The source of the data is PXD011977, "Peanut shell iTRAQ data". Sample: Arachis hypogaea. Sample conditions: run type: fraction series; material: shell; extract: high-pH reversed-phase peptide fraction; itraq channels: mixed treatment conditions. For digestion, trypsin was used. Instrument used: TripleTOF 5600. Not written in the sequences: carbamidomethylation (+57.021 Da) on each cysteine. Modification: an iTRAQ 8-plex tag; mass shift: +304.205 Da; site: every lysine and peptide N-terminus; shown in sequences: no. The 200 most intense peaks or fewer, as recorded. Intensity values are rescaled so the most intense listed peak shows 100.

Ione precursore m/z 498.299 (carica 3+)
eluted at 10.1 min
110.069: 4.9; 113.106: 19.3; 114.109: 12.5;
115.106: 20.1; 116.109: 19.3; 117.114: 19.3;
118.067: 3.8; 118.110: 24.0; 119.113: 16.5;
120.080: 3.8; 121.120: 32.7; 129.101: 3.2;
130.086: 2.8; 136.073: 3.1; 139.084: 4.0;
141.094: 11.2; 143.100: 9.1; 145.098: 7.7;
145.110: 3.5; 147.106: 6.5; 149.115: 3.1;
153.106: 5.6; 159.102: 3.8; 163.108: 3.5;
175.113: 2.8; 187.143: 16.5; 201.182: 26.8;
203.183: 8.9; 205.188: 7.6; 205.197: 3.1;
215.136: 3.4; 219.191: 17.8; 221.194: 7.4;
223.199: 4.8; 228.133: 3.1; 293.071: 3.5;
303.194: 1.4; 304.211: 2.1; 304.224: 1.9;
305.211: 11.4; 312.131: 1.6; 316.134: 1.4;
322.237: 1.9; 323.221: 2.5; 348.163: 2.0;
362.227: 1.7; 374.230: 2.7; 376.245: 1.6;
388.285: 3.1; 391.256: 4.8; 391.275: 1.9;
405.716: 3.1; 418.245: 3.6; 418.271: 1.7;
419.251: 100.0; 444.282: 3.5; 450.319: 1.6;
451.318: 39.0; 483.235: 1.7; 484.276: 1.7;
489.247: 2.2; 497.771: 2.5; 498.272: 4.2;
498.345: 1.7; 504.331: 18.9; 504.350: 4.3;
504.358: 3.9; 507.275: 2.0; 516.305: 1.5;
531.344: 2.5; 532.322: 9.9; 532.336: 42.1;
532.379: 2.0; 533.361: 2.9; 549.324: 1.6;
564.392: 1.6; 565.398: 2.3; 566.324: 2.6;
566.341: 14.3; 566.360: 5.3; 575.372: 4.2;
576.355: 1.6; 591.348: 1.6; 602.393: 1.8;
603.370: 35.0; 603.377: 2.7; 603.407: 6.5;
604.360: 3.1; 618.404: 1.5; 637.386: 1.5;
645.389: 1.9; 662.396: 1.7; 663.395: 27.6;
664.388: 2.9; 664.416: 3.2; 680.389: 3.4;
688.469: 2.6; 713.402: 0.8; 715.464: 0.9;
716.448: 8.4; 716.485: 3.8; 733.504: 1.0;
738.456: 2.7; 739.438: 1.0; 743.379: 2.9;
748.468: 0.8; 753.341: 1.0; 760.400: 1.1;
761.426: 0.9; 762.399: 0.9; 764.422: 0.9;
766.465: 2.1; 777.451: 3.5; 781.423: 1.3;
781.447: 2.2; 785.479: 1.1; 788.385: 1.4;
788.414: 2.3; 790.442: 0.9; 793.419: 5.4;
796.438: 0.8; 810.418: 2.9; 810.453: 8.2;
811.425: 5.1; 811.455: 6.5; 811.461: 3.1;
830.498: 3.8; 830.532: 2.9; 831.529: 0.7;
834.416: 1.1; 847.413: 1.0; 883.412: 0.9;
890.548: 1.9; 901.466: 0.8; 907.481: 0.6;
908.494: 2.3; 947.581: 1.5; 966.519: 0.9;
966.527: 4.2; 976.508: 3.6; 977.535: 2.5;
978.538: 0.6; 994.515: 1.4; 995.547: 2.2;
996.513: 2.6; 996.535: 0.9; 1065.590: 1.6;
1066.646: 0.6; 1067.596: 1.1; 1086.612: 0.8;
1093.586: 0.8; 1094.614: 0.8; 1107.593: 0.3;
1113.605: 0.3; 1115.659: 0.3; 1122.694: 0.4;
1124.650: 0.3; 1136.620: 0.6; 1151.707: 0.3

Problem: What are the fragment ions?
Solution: 451.318 y1 +K, 566.341 y2 +D, 663.395 y3 +P, 777.451 y4 +N, 419.251 b1 +N, 532.336 b2 +I, 603.377 b3 +A, 716.448 b4 +L, 830.498 b5 +N, 549.324 y2-NH3, 645.389 y3-H2O, 760.400 y4-NH3, 391.256 a1, 504.350 a2, 575.372 a3, 305.211 whole tag, 113.106 tag reporter, 114.109 tag reporter, 115.106 tag reporter, 116.109 tag reporter, 117.114 tag reporter, 118.110 tag reporter, 119.113 tag reporter, 121.120 tag reporter

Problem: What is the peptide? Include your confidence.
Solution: NIALNPDK [firm, 99%]

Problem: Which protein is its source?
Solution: NADH-cytochrome b5 reductase (Ahy_B10g100658, A0A444WXE2), residues 77 to 84.